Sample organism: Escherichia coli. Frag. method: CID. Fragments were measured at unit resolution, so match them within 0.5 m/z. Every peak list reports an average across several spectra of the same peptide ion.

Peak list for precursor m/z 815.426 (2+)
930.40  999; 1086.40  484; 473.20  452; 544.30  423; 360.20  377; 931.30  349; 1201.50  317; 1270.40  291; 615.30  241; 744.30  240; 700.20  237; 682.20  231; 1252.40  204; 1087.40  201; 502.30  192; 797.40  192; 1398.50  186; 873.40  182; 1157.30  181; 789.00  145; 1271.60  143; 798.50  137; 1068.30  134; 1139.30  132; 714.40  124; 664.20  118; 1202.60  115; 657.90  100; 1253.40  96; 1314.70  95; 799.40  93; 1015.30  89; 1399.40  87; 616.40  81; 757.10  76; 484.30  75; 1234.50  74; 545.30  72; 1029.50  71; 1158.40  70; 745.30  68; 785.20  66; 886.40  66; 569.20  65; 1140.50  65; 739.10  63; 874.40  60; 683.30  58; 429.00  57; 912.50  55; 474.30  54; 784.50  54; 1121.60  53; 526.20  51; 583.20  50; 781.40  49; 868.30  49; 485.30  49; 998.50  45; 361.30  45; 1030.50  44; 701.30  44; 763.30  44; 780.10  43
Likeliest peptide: TTIIDGVGEEAAIQGR 99%
Modifications: none
Chemical formula: C68H116N20O26
Intensity explained: 76%
Cleavages seen: 12 of 15
Source protein: Chaperonin GroEL (groEL, P0A6F5)
Location: 330-345
Fragment ions: y(3) (360.20); y(4) (473.20); y(6) (615.30); y(7) (744.30); y(8) (873.40); y(9) (930.40); y(10) (1029.50); y(11) (1086.40); y(12) (1201.50); y(13) (1314.70); y(13)++ (657.90); y(14)++ (714.40); b(4) (429.00); b(7) (700.20); b(9) (886.40); b(10) (1015.30); b(12) (1157.30); b(13) (1270.40); b(14) (1398.50); y(9)-H2O (912.50); b(6)-H2O (583.20); b(7)-H2O (682.20); b(9)-H2O (868.30); y(5) or b(5) (544.30); b(11)-H2O or y(11)-H2O (1068.30); y(3) 13C (361.30); y(4) 13C (474.30); y(6) 13C (616.40); b(7)-H2O 13C (683.30); b(7) 13C (701.30); y(7) 13C (745.30); y(8) 13C (874.40); y(9) 13C (931.30); y(10) 13C (1030.50); y(11) 13C (1087.40); b(12) 13C (1158.40); y(12) 13C (1202.60); b(13) 13C (1271.60); b(14) 13C (1399.40)